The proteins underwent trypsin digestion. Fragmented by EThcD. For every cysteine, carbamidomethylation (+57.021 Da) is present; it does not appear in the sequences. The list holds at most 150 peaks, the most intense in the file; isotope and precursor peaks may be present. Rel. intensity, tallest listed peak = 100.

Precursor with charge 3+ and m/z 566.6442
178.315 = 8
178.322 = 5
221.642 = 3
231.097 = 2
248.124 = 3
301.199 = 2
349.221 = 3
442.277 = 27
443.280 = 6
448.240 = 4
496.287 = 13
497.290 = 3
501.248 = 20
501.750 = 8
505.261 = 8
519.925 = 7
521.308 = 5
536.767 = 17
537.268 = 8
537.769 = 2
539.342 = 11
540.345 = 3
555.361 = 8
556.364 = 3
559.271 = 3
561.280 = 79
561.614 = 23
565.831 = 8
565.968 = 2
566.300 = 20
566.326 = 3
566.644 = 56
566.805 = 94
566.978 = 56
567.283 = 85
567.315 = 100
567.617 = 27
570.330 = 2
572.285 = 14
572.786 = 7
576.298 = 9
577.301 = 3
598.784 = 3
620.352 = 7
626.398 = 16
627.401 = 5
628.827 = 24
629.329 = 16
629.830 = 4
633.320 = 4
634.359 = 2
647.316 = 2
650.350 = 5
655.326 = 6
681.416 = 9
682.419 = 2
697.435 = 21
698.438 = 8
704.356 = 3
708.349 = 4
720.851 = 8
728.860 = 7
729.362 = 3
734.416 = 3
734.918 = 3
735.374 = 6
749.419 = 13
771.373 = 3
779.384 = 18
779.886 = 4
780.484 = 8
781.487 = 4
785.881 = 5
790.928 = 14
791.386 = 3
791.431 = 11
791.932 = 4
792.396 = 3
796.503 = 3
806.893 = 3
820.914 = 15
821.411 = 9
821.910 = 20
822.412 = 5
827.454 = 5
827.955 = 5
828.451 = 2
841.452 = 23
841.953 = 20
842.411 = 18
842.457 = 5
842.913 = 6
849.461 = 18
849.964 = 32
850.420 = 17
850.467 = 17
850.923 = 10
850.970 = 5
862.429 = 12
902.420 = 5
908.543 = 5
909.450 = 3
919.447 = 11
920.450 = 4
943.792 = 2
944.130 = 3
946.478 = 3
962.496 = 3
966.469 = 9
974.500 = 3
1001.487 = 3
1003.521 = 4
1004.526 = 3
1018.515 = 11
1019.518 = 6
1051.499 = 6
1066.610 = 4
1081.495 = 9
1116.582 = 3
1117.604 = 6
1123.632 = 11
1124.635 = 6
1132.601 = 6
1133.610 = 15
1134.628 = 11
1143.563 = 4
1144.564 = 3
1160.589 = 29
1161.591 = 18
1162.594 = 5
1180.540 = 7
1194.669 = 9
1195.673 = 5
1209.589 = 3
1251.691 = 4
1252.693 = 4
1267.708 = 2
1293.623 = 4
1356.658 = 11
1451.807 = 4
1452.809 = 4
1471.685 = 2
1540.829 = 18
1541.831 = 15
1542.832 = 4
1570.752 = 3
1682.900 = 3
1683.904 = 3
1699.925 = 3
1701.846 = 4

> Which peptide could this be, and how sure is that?
TESIGAGASQVAALPAVR (99%)

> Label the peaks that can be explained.
y4(2+) = 221.64, b2 = 231.10, c2 = 248.12, y7(2+) = 349.22, y4 = 442.28, y4 13C = 443.28, c4 = 448.24, c5 = 505.26, z5 = 539.34, z5 13C = 540.35, y5 = 555.36, y5 13C = 556.36, b6 = 559.27, precursor(3+) = 566.64, precursor(3+) 13C = 566.98, precursor(3+) 13C2 = 567.32, y12(2+) = 570.33, c6 = 576.30, c6 13C = 577.30, y6 = 626.40, y6 13C = 627.40, c7 = 633.32, y14(2+) = 634.36, z7 = 681.42, z7+H = 682.42, y7 = 697.44, y7 13C = 698.44, c8 = 704.36, y16(2+) = 734.42, y16(2+) 13C = 734.92, z8 = 780.48, z8+H = 781.49, z17(2+) = 790.93, c9 = 791.39, z17(2+) 13C = 791.43, z17(2+) 13C2 = 791.93, c9 13C = 792.40, y8 = 796.50, precursor(2+) = 849.46, precursor(2+) 13C = 849.96, precursor(2+) 13C2 = 850.47, precursor(2+) 13C3 = 850.97, b10 = 902.42, z9 = 908.54, c10 = 919.45, c10 13C = 920.45, b11 = 1001.49, c11 = 1018.52, c11 13C = 1019.52, z11 = 1066.61, z12 = 1123.63, z12+H = 1124.64, b13 = 1143.56, b13 13C = 1144.56, c13 = 1160.59, c13 13C = 1161.59, c13 13C2 = 1162.59, z13 = 1194.67, z13+H = 1195.67, z14 = 1251.69, z14+H = 1252.69, y14 = 1267.71, z16 = 1451.81, z16+H = 1452.81, c17 = 1540.83, c17 13C = 1541.83, c17 13C2 = 1542.83

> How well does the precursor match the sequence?
Since the calculated m/z is 566.6442, the error works out to 0.0 ppm.

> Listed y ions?
y4, y5, y6, y7, y8, y12, y14 and y16.

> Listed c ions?
c2, c4, c5, c6, c7, c8, c9, c10, c11, c13 and c17.